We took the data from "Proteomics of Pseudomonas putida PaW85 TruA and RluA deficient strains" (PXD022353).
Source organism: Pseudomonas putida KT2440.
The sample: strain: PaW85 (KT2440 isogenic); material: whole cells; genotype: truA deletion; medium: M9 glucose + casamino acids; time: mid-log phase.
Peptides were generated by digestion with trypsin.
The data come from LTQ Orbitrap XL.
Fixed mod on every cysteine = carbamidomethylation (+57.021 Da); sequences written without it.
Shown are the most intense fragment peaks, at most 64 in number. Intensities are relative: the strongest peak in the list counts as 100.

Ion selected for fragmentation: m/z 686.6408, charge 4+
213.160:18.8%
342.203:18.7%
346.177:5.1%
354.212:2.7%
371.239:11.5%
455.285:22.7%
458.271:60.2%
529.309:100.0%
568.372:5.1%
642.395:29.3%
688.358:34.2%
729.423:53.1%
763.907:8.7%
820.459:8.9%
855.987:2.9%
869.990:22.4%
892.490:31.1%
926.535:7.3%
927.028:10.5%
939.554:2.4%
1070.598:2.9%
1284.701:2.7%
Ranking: {"VIELIKNEMGGKVDLVIYSLASPVR": "confident"}
Modifications: none; Chemical formula: C124H211N31O36S; Monoisotopic mass: 2742.5354 Da; Precursor error: -0.5 ppm; Intensity explained: 88%; Backbone bonds with an ion: 15 of 24; Taxon: Pseudomonas putida; Order taken from the database: V1-I2, K6-E8, G10-D14, P23-R25
Peak annotations: 213.160 [b(2)], 342.203 [b(3)], 354.212 [y(3)-NH3], 371.239 [y(3)], 455.285 [b(4)], 458.271 [y(4)], 529.309 [y(5)], 568.372 [b(5)], 642.395 [y(6)], 729.423 [y(7)], 763.907 [b(14)++], 820.459 [b(15)++], 869.990 [b(16)++], 892.490 [y(8)], 926.535 [b(17)++], 939.554 [b(8)], 1070.598 [b(9)]